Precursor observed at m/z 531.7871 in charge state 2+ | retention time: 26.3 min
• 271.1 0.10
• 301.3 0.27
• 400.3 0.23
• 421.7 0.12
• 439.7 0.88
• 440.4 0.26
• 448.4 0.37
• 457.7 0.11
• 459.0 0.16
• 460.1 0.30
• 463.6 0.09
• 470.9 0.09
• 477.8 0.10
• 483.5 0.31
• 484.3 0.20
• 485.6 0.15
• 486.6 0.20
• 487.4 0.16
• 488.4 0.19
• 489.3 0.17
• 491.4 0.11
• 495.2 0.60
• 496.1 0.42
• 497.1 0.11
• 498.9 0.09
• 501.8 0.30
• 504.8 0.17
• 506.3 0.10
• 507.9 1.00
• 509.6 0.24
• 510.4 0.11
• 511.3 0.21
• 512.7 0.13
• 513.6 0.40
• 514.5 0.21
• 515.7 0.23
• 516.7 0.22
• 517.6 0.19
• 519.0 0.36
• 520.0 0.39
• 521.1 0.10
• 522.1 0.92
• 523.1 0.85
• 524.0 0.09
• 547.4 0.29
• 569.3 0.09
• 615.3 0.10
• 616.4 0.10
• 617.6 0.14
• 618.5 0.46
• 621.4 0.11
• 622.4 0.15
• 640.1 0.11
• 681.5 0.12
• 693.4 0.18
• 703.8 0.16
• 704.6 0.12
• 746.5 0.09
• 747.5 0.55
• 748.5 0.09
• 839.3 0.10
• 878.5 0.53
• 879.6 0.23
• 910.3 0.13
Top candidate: ALMEAVSHAK[+6.0201]
Confidence: 0.99
Other candidates: nothing close
Mods: a heavy SILAC label on K10
Formula: C39[13C]6H77N13O14S
Calculated mass: 1061.5635 Da
Mass error: -3.6 ppm
Bonds covered: 5 of 9
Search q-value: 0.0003
Protein's organism: Mus musculus
Measured neutral mass: 1061.560 Da
Order taken from the database: A1-L2, S7-K10
Peak assignments:
• 271.1 0.10 "?"
• 301.3 0.27 "?"
• 400.3 0.23 "?"
• 421.7 0.12 "?"
• 439.7 0.88 "?"
• 440.4 0.26 "?"
• 448.4 0.37 "y4"
• 457.7 0.11 "?"
• 459.0 0.16 "?"
• 460.1 0.30 "?"
• 463.6 0.09 "?"
• 470.9 0.09 "?"
• 477.8 0.10 "?"
• 483.5 0.31 "?"
• 484.3 0.20 "?"
• 485.6 0.15 "?"
• 486.6 0.20 "?"
• 487.4 0.16 "?"
• 488.4 0.19 "?"
• 489.3 0.17 "?"
• 491.4 0.11 "?"
• 495.2 0.60 "?"
• 496.1 0.42 "?"
• 497.1 0.11 "?"
• 498.9 0.09 "?"
• 501.8 0.30 "?"
• 504.8 0.17 "?"
• 506.3 0.10 "?"
• 507.9 1.00 "?"
• 509.6 0.24 "?"
• 510.4 0.11 "?"
• 511.3 0.21 "?"
• 512.7 0.13 "?"
• 513.6 0.40 "?"
• 514.5 0.21 "?"
• 515.7 0.23 "?"
• 516.7 0.22 "?"
• 517.6 0.19 "?"
• 519.0 0.36 "?"
• 520.0 0.39 "?"
• 521.1 0.10 "?"
• 522.1 0.92 "?"
• 523.1 0.85 "?"
• 524.0 0.09 "?"
• 547.4 0.29 "y5"
• 569.3 0.09 "?"
• 615.3 0.10 "b6"
• 616.4 0.10 "?"
• 617.6 0.14 "?"
• 618.5 0.46 "y6"
• 621.4 0.11 "?"
• 622.4 0.15 "?"
• 640.1 0.11 "?"
• 681.5 0.12 "?"
• 693.4 0.18 "?"
• 703.8 0.16 "?"
• 704.6 0.12 "?"
• 746.5 0.09 "?"
• 747.5 0.55 "y7"
• 748.5 0.09 "y7+i"
• 839.3 0.10 "?"
• 878.5 0.53 "y8"
• 879.6 0.23 "y8+i"
• 910.3 0.13 "?"

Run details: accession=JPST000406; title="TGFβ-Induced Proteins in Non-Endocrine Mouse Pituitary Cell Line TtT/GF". The sample was prepared from Mus musculus. Conditions of this sample: strain: TtT/GF; material: cultured cells; silac mix: vehicle (light) and TGFβ (heavy); fraction: fraction 16. Cleavage enzyme: trypsin. Acquisition instrument: LTQ Orbitrap. Fragment m/z values are accurate only to about 0.5.